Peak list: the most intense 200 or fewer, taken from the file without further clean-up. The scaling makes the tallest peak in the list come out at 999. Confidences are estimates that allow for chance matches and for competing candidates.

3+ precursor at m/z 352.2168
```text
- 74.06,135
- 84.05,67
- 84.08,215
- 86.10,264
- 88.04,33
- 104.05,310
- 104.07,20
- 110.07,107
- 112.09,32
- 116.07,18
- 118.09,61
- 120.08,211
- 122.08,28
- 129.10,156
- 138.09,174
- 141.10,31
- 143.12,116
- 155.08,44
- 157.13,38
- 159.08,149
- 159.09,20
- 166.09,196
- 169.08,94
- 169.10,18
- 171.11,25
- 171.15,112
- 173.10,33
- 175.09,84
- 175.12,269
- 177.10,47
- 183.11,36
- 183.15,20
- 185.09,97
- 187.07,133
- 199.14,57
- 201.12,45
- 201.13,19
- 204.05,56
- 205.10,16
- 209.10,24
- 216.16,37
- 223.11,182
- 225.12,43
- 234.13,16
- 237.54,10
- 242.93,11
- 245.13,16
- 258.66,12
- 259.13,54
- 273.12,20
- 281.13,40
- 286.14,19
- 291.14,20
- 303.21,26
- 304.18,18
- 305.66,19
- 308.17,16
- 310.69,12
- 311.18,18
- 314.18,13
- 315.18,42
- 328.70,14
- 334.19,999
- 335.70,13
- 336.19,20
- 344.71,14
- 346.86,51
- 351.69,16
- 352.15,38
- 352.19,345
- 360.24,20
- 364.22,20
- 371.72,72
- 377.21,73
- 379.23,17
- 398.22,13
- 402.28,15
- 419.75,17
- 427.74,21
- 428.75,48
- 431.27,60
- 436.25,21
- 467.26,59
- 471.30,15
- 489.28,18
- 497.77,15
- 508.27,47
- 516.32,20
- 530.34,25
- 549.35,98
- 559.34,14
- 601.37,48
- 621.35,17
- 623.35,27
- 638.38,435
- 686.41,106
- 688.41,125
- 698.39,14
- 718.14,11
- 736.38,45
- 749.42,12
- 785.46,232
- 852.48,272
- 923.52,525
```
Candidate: VVAPSAVAGKR
Estimated confidence: 90%
Monoisotopic mass: 1053.6295 Da
Error: -0.9 ppm
Protein match: NADH dehydrogenase [ubiquinone] 1 beta subcomplex subunit 11, mitochondrial (NDUFB11, Q9NX14)
Organism: Homo sapiens
Observed mass: 1053.629 Da
Fragment assignments: 84.08 imm. K-NH3, 112.09 imm. R-NH3, 171.15 a2, 175.12 y1, 199.14 b2, 303.21 y2, 335.70 y7-H2O(2+), 336.19 y7-NH3(2+), 344.71 y7(2+), 360.24 y3, 419.75 y9-H2O(2+), 428.75 y9(2+), 431.27 y4, 530.34 y5, 601.37 y6, 688.41 y7, 785.46 y8

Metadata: Organism: Homo sapiens. Enzyme field: none; sample not digested. Which instrument? orbitrap.